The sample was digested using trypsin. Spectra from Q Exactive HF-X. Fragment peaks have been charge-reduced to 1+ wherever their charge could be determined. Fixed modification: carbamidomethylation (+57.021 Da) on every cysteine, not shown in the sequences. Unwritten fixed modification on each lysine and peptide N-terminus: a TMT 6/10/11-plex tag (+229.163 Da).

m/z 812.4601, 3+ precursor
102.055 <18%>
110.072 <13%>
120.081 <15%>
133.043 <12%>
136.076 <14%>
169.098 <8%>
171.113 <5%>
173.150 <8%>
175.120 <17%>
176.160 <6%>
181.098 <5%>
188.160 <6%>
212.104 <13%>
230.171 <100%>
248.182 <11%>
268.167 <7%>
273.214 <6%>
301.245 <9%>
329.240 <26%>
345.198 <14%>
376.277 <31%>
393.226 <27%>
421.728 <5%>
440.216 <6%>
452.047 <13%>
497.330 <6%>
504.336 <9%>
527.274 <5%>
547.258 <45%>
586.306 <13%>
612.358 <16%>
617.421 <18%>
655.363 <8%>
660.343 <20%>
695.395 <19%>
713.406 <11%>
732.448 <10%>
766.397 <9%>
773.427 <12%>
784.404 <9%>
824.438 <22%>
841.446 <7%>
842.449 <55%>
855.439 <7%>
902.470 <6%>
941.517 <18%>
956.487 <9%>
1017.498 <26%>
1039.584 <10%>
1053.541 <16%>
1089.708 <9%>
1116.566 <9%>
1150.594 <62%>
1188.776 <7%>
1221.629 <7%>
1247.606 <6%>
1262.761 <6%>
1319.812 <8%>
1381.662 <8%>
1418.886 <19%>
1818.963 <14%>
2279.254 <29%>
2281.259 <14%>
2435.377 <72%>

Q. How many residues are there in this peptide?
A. Length: 15 residues.

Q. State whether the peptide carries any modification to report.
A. No, nothing to report.

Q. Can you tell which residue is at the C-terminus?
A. It is lysine (K).

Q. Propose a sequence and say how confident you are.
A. DSDIIEDVMVKDLQK
Match probability: 0.99

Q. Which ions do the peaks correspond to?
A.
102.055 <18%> immonium E
110.072 <13%> ?
120.081 <15%> ?
133.043 <12%> ?
136.076 <14%> ?
169.098 <8%> ?
171.113 <5%> ?
173.150 <8%> ?
175.120 <17%> ?
176.160 <6%> ?
181.098 <5%> ?
188.160 <6%> ?
212.104 <13%> ?
230.171 <100%> cleaved tag
248.182 <11%> ?
268.167 <7%> ?
273.214 <6%> ?
301.245 <9%> ?
329.240 <26%> ?
345.198 <14%> b1+
376.277 <31%> y1+
393.226 <27%> ?
421.728 <5%> ?
440.216 <6%> ?
452.047 <13%> ?
497.330 <6%> ?
504.336 <9%> y2+
527.274 <5%> ?
547.258 <45%> b3+
586.306 <13%> ?
612.358 <16%> ?
617.421 <18%> y3+
655.363 <8%> ?
660.343 <20%> b4+
695.395 <19%> ?
713.406 <11%> ?
732.448 <10%> y4+
766.397 <9%> ?
773.427 <12%> b5+
784.404 <9%> ?
824.438 <22%> ?
841.446 <7%> ?
842.449 <55%> ?
855.439 <7%> ?
902.470 <6%> b6+
941.517 <18%> ?
956.487 <9%> ?
1017.498 <26%> b7+
1039.584 <10%> ?
1053.541 <16%> ?
1089.708 <9%> y5+
1116.566 <9%> b8+
1150.594 <62%> ?
1188.776 <7%> y6+
1221.629 <7%> ?
1247.606 <6%> b9+
1262.761 <6%> ?
1319.812 <8%> y7+
1381.662 <8%> ?
1418.886 <19%> y8+
1818.963 <14%> b12+
2279.254 <29%> ?
2281.259 <14%> ?
2435.377 <72%> precursor+

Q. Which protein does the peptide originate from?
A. Endonuclease domain-containing 1 protein (ENDOD1, O94919), residues 242 to 256.

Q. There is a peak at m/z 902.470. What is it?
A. m/z 902.470 is assigned as b6+, that is, the first 6 residues (DSDIIE), charge 1+.

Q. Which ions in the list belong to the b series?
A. b1, b3, b4, b5, b6, b7, b8, b9 and b12.

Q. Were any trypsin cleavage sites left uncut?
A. 1, C-terminal to K11.